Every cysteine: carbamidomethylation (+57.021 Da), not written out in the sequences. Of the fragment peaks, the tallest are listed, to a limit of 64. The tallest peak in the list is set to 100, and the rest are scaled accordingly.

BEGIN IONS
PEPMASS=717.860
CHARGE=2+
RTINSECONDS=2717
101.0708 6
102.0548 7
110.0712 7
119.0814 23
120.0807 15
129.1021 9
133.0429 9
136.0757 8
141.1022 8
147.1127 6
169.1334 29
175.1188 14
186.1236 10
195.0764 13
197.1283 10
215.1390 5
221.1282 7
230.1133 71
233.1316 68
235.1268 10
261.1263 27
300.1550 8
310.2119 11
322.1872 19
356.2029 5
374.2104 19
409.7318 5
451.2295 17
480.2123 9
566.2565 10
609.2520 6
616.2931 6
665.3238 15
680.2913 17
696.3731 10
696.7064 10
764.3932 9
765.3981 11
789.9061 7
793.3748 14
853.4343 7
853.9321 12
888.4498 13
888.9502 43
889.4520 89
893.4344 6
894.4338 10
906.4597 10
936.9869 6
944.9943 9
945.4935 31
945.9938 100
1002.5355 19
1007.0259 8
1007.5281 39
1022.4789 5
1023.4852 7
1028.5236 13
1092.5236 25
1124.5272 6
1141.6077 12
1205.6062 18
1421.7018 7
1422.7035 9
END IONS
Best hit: TQIGELIAEAM[Oxidation]DK (high, 99%)
Elemental formula: C60H103N15O23S | Calculated monoisotopic mass: 1433.7072 Da | Share of listed intensity explained: 23% | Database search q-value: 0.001 | Specificity: one end was not made by the enzyme | Order not fixed by the main ion series: T1-Q2, G4-E5, A10-D12
Matched peaks: Imm-Q at 101.0708 | Imm-E at 102.0548 | y1-H2O at 129.1021 | y1 at 147.1127 | b2 at 230.1133 | y4 at 480.2123 | y5 at 609.2520 | y6-CH4SO at 616.2931 | y6 at 680.2913 | y7 at 793.3748 | y8-H2O at 888.4498 | y8 at 906.4597 | y10-CH4SO at 1028.5236 | y10 at 1092.5236 | y11-CH4SO at 1141.6077 | y11 at 1205.6062

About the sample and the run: Proteins were digested with trypsin. The mass spectrometer used was Orbitrap Exploris 480, with HCD as the fragmentation method.